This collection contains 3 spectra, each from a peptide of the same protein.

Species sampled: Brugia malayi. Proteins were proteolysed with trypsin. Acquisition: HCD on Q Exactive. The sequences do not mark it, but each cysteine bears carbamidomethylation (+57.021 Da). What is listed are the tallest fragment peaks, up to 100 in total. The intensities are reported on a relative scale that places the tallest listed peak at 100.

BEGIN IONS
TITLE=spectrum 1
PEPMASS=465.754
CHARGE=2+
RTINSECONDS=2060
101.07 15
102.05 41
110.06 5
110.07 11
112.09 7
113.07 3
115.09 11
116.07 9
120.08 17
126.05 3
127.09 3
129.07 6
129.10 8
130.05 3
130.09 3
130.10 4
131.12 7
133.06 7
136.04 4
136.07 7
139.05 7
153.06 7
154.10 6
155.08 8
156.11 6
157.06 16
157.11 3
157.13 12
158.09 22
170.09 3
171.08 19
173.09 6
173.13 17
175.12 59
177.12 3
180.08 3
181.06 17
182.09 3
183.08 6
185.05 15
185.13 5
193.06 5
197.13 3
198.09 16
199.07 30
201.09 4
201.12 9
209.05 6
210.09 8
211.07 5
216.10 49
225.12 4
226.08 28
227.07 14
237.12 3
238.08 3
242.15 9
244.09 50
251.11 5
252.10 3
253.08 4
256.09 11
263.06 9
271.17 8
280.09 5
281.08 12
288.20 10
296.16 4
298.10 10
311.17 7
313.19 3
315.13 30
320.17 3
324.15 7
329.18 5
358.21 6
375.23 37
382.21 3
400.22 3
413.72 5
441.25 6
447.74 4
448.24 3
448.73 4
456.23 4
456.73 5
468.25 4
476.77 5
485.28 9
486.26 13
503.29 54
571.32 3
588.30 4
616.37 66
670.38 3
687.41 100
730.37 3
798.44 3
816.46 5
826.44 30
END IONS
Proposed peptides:
1) NEALQSLR - secure
Matched peaks: 101.07 imm(Q) | 102.05 imm(E) | 112.09 imm(R-NH3) | 157.11 y1-H2O | 157.13 int(AL-CO) | 158.09 y1-NH3 | 173.09 int(EA-CO) | 173.13 int(SL-CO) | 175.12 y1 | 183.08 int(EA-H2O) | 185.13 int(AL) | 201.09 int(EA) | 201.12 int(SL) | 216.10 a2 | 226.08 b2-H2O | 227.07 b2-NH3 | 242.15 int(LQ) | 244.09 b2 | 271.17 y2-NH3 | 288.20 y2 | 298.10 b3-NH3 | 311.17 int(LQS-H2O) | 313.19 int(ALQ) | 315.13 b3 | 329.18 int(LQS) | 358.21 y3-NH3 | 375.23 y3 | 400.22 y7-NH3++ | 485.28 y4-H2O | 486.26 y4-NH3 | 503.29 y4 | 616.37 y5 | 670.38 y6-NH3 | 687.41 y6 | 798.44 y7-H2O | 816.46 y7

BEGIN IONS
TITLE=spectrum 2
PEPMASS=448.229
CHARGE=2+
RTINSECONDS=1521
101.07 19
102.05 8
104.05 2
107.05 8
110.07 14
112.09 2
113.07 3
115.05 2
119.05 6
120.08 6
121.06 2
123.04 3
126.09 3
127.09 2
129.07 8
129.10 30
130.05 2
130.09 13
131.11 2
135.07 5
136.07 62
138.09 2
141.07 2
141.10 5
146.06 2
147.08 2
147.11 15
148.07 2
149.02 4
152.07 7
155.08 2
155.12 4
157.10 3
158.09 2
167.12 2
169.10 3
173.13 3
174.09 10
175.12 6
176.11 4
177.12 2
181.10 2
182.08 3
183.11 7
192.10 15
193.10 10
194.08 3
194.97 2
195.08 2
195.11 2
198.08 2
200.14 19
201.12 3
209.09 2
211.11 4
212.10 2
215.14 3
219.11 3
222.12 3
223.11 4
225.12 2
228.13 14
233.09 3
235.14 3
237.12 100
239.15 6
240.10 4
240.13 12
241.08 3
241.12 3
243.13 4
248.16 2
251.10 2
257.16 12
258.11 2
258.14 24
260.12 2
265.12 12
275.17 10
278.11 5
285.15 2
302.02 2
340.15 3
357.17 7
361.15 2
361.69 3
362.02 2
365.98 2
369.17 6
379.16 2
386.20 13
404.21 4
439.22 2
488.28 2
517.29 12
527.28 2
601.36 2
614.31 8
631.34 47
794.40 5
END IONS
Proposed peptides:
1) TYNLEQK - secure
Matched peaks: 101.07 imm(Q) | 102.05 imm(E) | 129.10 y1-H2O | 130.09 y1-NH3 | 136.07 imm(Y) | 147.11 y1 | 200.14 int(NL-CO) | 215.14 int(LE-CO) | 225.12 int(LE-H2O) | 228.13 int(NL) | 237.12 a2 | 240.10 int(EQ-H2O) | 243.13 int(LE) | 257.16 y2-H2O | 258.11 int(EQ) | 258.14 y2-NH3 | 265.12 b2 | 275.17 y2 | 278.11 int(YN) | 357.17 int(NLE) | 361.15 b3-H2O | 379.16 b3 | 386.20 y3-H2O | 404.21 y3 | 439.22 precursor-H2O++ | 517.29 y4 | 614.31 y5-NH3 | 631.34 y5 | 794.40 y6

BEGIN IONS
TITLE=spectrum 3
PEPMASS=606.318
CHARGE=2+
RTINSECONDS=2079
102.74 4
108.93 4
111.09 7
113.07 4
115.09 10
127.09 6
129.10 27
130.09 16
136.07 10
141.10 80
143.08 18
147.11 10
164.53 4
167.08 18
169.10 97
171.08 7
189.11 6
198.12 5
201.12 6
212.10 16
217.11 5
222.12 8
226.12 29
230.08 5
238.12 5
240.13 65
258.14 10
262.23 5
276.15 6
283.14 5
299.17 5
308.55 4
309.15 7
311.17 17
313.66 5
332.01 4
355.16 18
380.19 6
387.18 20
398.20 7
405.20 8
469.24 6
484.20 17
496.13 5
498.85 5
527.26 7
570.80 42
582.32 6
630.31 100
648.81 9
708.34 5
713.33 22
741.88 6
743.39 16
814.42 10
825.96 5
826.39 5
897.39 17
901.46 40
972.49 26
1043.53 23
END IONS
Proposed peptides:
1) APAASALPQEEK - secure
Matched peaks: 115.09 int(AA-CO) | 129.10 y1-H2O | 130.09 y1-NH3 | 141.10 a2 | 143.08 int(AA) | 147.11 y1 | 169.10 b2 | 198.12 int(PQ-CO) | 222.12 b3-H2O | 226.12 int(PQ) | 240.13 b3 | 258.14 y2-H2O | 276.15 y2 | 311.17 b4 | 355.16 int(PQE) | 380.19 b5-H2O | 387.18 y3-H2O | 398.20 b5 | 405.20 y3 | 469.24 b6 | 484.20 int(PQEE) | 570.80 y11++ | 582.32 b7 | 630.31 y5 | 743.39 y6 | 814.42 y7 | 901.46 y8 | 972.49 y9 | 1043.53 y10

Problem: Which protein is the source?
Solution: BMA-ILE-1 (bma-ile-1, A0A0I9N661).

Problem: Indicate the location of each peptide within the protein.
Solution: APAASALPQEEK (257-268), NEALQSLR (384-391), TYNLEQK (411-417).

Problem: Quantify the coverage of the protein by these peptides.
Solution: 27/505 residues (5%).